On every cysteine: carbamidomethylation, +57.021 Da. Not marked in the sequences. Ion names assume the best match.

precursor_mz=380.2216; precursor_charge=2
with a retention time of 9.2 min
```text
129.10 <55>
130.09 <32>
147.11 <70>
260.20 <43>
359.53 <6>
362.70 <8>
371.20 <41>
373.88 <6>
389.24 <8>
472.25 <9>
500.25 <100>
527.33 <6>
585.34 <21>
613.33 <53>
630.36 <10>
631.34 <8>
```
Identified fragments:
147.11: y1
260.20: y2
389.24: y3
371.20: b4
500.25: b5
613.33: b6
129.10: y1-H2O
130.09: y1-NH3
472.25: a5
585.34: a6
Possible sequences:
1. NGKAELK [55%]
Precursor neutral mass: 758.429 Da

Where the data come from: Sample conditions: material: biological traces on historical clothing; extract: SDS-PAGE single band, trypsin digest. The proteins were cleaved with trypsin. Data were collected on Orbitrap Astral.